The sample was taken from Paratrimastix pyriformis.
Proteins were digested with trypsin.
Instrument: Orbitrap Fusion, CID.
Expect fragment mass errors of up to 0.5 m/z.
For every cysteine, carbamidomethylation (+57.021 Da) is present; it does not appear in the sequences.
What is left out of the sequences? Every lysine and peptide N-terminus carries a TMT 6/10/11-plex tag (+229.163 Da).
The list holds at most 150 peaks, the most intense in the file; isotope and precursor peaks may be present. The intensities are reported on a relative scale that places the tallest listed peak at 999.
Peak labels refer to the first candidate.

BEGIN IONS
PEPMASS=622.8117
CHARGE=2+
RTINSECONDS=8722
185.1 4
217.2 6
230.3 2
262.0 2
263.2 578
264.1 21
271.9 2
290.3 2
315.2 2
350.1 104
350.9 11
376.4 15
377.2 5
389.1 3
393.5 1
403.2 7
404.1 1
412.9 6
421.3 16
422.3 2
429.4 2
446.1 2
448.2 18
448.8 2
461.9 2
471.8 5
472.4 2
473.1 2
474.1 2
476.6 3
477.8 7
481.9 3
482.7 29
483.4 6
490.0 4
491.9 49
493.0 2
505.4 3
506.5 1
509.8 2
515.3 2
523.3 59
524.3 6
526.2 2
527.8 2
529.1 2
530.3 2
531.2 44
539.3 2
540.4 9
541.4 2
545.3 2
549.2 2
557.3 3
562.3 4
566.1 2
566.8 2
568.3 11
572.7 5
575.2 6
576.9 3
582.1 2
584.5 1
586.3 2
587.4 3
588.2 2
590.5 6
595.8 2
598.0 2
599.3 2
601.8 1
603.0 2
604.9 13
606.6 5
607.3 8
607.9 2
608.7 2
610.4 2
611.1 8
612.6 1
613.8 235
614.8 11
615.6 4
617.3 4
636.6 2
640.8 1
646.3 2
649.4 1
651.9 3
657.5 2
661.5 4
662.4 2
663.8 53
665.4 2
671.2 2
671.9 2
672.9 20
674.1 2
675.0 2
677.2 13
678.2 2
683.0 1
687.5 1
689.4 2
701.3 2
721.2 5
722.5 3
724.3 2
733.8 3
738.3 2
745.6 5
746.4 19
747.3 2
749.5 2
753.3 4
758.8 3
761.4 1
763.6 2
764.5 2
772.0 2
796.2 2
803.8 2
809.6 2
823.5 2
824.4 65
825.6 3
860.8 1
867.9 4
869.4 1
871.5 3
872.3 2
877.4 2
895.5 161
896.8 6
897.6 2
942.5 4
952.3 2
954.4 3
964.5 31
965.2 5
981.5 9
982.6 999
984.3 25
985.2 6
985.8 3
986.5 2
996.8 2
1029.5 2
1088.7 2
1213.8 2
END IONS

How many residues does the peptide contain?
Residues: 9.

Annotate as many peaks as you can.
- 263.2: y2
- 350.1: y3
- 350.9: y3 M+1
- 613.8: prec-H2O++
- 824.4: b5
- 895.5: b6
- 964.5: b7-H2O
- 982.6: b7

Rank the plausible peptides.
FDQGFASPF
Estimated confidence: 99%

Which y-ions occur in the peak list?
y2 and y3.

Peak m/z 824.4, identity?
The ion at m/z 824.4 is b5, corresponding to the first 5 residues (FDQGF), charge 1+.

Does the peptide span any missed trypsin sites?
Missed cleavages: none.